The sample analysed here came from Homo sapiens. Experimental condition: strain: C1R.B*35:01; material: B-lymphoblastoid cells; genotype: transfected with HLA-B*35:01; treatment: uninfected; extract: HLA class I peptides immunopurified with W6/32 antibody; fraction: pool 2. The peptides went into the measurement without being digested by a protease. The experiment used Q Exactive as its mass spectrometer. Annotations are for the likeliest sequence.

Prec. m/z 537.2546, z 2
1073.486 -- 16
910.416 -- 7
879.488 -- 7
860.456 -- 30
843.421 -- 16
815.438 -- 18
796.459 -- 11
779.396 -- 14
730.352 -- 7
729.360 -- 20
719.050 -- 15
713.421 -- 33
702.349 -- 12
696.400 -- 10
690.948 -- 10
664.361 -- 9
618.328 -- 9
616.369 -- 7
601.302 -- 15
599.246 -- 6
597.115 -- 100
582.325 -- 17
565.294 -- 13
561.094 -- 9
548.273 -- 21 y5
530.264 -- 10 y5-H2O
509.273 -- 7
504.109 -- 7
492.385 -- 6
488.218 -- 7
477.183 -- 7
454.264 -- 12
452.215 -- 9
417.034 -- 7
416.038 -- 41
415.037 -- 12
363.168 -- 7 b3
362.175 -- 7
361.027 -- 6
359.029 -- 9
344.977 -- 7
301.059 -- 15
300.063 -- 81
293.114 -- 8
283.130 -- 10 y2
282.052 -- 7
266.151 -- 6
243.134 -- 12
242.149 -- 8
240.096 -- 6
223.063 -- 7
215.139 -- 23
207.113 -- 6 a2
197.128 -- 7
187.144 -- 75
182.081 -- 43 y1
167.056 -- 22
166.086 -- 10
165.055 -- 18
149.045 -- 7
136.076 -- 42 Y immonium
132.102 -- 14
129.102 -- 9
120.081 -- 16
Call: YAQYPPATY - 90%
Elemental formula: C52H68N10O15 | Calculated mass: 1072.4866 Da | Explained intensity: 13% | Backbone bonds with an ion: 4 of 8 | From protein: RNA-binding protein 38 (RBM38, Q9H0Z9) | Organism: Homo sapiens | Measured neutral mass: 1072.495 Da